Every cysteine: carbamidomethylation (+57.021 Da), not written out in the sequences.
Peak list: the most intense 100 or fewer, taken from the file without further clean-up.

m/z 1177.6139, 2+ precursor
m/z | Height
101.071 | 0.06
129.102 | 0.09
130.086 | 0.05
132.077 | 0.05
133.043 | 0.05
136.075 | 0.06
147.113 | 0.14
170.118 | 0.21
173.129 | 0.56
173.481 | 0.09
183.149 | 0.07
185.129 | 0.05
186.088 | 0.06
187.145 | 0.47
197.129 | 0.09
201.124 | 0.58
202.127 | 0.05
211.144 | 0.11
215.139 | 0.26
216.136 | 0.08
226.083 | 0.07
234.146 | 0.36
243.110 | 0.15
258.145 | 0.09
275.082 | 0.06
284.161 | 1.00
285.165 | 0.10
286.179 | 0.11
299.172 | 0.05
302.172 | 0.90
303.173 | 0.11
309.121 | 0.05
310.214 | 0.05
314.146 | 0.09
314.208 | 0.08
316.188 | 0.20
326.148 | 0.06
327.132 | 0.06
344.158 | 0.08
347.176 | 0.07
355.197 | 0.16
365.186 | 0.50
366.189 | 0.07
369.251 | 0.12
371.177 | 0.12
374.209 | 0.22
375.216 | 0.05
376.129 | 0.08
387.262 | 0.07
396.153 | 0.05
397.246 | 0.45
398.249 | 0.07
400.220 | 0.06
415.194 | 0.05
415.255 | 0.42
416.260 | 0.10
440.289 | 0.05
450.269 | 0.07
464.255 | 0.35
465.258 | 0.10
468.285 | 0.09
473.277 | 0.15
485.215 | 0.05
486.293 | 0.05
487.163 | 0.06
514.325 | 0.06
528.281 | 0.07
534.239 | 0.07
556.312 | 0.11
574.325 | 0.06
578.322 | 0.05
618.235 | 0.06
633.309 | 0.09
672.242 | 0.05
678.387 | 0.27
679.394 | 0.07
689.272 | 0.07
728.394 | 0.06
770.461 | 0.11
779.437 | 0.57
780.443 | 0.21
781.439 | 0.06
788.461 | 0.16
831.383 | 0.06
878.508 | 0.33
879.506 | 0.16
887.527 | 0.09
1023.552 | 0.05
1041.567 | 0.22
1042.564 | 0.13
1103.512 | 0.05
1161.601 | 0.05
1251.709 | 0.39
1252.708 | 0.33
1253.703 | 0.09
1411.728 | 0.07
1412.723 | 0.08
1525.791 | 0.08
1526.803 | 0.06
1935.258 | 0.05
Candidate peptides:
* SITIANQTNCPLYVTK[+86.0368]VMSK | 90%
Monoisotopic mass: 2353.2022 Da; Matched intensity: 86%; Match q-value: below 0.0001; From protein: Dihydropyrimidinase-related protein 2 (Dpysl2, O08553); Location: 239-258
Labelled peaks: 147.113 y1, 234.146 y2, 365.186 y3, 464.255 y4, 678.387 y5, 779.437 y6, 878.508 y7, 1041.567 y8, 1251.709 y10, 1411.728 y11, 1525.791 y12, 201.124 b2, 302.172 b3, 415.255 b4, 486.293 b5, 728.394 b7, 1103.512 b10, 129.102 y1-H2O, 130.086 y1-NH3, 216.136 y2-H2O, 347.176 y3-H2O, 1023.552 y8-H2O, 284.161 b3-H2O, 397.246 b4-H2O, 468.285 b5-H2O, 173.129 a2, 387.262 a4, 183.149 internal PL-CO, 185.129 internal IA, 186.088 internal AN, 187.145 internal IT-CO, 197.129 internal IT-H2O, 211.144 internal PL, 215.139 internal IT, 243.110 internal NQ, 275.082 internal NC, 286.179 internal TIA, 299.172 internal IAN, 314.146 internal ANQ, 314.208 internal K[+86.0368]V, 316.188 internal TK[+86.0368], 326.148 internal NQT-H2O, 344.158 internal NQT, 371.177 internal CPL, 374.209 internal PLY, 376.129 internal TNC, 400.220 internal TIAN, 415.194 internal ANQT, 473.277 internal PLYV, 485.215 internal NCPL, 514.325 internal VTK[+86.0368]V, 534.239 internal CPLY, 574.325 internal PLYVT, 578.322 internal YVTK[+86.0368], 788.461 internal PLYVTK[+86.0368], 101.071 imm(Q), 133.043 imm(C(cam)), 136.075 imm(Y), 202.127 b2 M+1, 285.165 b3-H2O M+1, 303.173 b3 M+1, 366.189 y3 M+1, 375.216 internal PLY M+1, 398.249 b4-H2O M+1, 416.260 b4 M+1, 465.258 y4 M+1, 679.394 y5 M+1, 780.443 y6 M+1, 879.506 y7 M+1, 1042.564 y8 M+1, 1252.708 y10 M+1, 1253.703 y10 M+2, 1412.723 y11 M+1, 1526.803 y12 M+1

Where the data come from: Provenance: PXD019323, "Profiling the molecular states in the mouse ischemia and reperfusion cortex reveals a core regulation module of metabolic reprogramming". The sample is from Mus musculus. Digestion enzyme: trypsin. Recorded with HCD fragmentation (instrument: Q Exactive Plus).